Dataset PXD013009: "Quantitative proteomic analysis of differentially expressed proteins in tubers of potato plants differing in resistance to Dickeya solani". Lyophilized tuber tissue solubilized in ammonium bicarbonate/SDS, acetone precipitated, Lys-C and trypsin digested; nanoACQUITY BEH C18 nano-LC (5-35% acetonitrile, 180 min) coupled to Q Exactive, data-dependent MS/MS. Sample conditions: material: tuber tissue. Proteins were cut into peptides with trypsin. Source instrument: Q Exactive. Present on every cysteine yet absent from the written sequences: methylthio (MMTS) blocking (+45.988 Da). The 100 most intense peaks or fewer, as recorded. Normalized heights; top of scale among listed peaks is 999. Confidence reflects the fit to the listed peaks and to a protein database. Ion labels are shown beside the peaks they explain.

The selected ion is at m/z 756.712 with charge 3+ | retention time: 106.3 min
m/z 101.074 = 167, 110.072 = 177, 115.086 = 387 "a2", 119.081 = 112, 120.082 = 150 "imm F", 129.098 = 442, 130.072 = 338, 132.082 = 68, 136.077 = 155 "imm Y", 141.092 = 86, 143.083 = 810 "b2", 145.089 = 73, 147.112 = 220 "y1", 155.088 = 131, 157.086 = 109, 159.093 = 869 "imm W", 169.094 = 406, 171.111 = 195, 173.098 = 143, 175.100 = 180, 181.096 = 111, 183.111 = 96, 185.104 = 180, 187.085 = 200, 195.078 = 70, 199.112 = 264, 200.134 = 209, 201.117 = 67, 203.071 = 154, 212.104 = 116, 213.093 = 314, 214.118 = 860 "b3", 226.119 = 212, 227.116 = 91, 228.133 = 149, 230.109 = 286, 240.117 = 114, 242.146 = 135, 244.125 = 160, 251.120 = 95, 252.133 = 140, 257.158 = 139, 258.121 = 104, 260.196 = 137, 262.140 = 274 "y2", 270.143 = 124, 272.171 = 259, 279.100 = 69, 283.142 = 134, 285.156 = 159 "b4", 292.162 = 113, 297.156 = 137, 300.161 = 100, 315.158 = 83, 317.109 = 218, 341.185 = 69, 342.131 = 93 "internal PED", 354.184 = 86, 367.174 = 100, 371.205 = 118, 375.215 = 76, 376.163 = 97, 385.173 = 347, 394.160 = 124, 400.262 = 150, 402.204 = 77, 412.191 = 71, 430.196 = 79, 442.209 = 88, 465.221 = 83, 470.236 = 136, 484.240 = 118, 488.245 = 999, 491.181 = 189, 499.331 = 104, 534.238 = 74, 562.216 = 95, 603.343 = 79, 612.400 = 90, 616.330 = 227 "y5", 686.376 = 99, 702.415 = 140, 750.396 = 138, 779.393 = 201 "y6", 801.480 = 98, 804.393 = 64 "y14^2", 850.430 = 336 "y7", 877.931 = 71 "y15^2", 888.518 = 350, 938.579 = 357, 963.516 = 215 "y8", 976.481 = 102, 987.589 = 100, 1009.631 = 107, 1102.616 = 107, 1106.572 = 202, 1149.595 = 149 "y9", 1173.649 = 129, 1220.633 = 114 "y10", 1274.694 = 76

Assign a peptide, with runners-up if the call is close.
- AAAATQFGSGWAWLAYKPEDK | fairly confident, 90%

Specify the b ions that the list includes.
b2, b3 and b4.

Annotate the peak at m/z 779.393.
m/z 779.393 corresponds to y6, i.e. the last 6 residues (YKPEDK), charge 1+.

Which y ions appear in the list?
y1, y2, y5, y6, y7, y8, y9, y10, y14 and y15.